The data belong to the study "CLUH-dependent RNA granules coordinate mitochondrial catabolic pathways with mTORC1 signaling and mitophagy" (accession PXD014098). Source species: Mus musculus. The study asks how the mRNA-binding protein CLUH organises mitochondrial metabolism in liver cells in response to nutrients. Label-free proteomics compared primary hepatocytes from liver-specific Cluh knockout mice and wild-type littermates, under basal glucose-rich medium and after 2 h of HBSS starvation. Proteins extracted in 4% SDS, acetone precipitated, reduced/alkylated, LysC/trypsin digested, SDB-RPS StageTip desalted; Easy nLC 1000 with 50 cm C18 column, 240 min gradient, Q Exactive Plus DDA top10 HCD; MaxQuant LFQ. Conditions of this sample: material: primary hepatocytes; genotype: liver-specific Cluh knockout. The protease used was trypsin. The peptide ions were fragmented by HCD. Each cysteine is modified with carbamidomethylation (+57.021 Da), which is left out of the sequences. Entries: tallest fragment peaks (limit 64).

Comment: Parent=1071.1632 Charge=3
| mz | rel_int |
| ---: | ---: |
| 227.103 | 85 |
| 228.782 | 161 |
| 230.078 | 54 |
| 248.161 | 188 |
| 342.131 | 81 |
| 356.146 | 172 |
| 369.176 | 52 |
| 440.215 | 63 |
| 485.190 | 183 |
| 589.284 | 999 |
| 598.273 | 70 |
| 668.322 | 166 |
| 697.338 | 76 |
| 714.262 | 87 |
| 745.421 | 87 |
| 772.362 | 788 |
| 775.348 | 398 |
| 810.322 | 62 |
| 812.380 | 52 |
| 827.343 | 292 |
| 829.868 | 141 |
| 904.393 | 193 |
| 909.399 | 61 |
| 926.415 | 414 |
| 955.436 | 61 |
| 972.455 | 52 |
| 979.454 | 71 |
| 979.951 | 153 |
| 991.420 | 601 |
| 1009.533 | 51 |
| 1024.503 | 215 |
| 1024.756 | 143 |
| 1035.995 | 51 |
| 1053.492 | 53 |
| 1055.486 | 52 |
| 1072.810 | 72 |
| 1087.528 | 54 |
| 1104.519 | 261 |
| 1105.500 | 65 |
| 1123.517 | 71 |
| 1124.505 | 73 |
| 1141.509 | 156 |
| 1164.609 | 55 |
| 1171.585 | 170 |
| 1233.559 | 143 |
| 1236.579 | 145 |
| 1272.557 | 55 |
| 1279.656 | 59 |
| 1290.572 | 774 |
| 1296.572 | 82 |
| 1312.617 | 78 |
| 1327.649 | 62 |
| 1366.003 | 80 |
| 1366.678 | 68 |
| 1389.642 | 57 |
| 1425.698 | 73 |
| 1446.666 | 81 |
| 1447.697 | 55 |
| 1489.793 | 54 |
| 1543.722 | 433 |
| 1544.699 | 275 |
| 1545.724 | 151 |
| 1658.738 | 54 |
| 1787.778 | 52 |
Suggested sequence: DNPEEELVNTLGLEDPGVGEISEGEPEDTK
Confidence in the match: 99%
Modifications: none; Chemical formula: C134H211N33O58; Calculated monoisotopic mass: 3210.4576 Da; Precursor mass error: +3.2 ppm; Share of listed intensity explained: 74%; Organism: Mus musculus; Order not shown by the fragments: D1-N2, P3-E6, N9-T10, G12-L13, G24-E25, P26-D28, T29-K30
Assigned peaks: 248.16 [y2 +TK], 589.28 [y5 +PED], 775.35 [y7 +GE], 904.39 [y8 +E], 991.42 [y9 +S], 1104.52 [y10 +I], 1233.56 [y11 +E], 1290.57 [y12 +G], 1389.64 [y13 +V], 1446.67 [y14 +G], 1543.72 [y15 +P], 772.36 [y15^2], 1658.74 [y16 +D], 829.87 [y16^2], 1787.78 [y17 +E], 979.45 [y19^2 +GL], 1036.00 [y20^2 +L], 230.08 [b2 +DN], 714.26 [b6], 827.34 [b7 +L], 926.42 [b8 +V], 1141.51 [b10 +NT], 1272.56 [y12-H2O], 810.32 [b7-NH3], 909.40 [b8-NH3], 1236.58 [b11-H2O], 227.10 [internal PE], 342.13 [internal EDP], 356.15 [internal PEE], 369.18 [internal DPGV], 440.22 [internal PGVGE], 485.19 [internal PEEE], 598.27 [internal PEEEL], 697.34 [internal PEEELV], 979.95 [y19^2+i]